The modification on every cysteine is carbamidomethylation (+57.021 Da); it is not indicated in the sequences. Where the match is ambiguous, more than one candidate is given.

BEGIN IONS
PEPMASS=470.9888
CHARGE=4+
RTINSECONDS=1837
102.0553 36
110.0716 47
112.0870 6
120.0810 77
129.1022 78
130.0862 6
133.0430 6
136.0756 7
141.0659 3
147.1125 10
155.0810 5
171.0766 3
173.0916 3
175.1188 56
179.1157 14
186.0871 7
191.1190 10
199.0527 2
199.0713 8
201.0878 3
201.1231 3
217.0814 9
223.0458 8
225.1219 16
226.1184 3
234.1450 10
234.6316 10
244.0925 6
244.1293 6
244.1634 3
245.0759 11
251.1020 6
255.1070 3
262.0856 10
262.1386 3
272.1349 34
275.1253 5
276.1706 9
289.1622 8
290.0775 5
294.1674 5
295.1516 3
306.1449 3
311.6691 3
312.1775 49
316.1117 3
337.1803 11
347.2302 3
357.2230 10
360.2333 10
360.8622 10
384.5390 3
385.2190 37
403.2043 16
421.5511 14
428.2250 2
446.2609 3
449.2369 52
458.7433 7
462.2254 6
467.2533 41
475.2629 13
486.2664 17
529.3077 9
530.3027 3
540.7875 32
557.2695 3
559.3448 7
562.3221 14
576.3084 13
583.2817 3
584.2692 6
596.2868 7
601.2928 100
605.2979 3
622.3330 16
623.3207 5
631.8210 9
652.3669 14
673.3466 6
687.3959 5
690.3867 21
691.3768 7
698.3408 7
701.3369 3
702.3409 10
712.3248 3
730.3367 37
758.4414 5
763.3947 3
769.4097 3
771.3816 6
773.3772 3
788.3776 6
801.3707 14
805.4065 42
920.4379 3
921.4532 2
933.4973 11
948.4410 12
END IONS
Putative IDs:
1. RDITDEAFKDQIHHR [0.99]
Modifications: none
Formula: C80H125N27O26
Monoisotopic mass: 1879.9289 Da
Mass error: -1.5 ppm
Share of listed intensity explained: 71%
Backbone bonds with an ion: 13 of 14
Protein match: Formimidoyltransferase-cyclodeaminase (FTCD, O95954)
Residues: 503-517
Assignments: 102.0553 [imm. E], 110.0716 [imm. H], 112.0870 [imm. R-NH3], 120.0810 [imm. F], 173.0916 [int(EA-CO)], 175.1188 [y1], 199.0713 [int(TD-H2O)], 201.0878 [int(EA)], 217.0814 [int(TD)], 225.1219 [y3++], 234.6316 [b4-H2O++], 244.0925 [int(DQ)], 244.1293 [int(KD)], 245.0759 [int(DE)], 255.1070 [b2-NH3], 272.1349 [b2], 275.1253 [int(HH)], 276.1706 [int(FK)], 294.1674 [y2-H2O], 295.1516 [y2-NH3], 312.1775 [y2], 316.1117 [int(DEA)], 337.1803 [y5-NH3++], 357.2230 [a3], 360.8622 [y8+++], 384.5390 [y9+++], 385.2190 [b3], 403.2043 [y6++], 449.2369 [y3], 458.7433 [y7-NH3++], 467.2533 [y7++], 486.2664 [b4], 540.7875 [y8++], 562.3221 [y4], 576.3084 [y9++], 583.2817 [b5-H2O], 584.2692 [b5-NH3], 596.2868 [b10++], 601.2928 [b5], 631.8210 [y10-H2O++], 673.3466 [y5-NH3], 698.3408 [y11++], 702.3409 [a6], 712.3248 [b6-H2O], 730.3367 [b6], 773.3772 [a7], 788.3776 [y6-NH3], 801.3707 [b7], 805.4065 [y6], 933.4973 [y7], 948.4410 [b8]

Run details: Species: Homo sapiens. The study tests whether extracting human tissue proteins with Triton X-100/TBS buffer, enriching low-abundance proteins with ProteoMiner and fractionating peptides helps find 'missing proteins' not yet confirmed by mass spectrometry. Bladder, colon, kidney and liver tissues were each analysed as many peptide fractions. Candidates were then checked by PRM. The sample: material: liver tissue; method: LC-MS/MS, Q Exactive HF. Peptide fragmentation: HCD.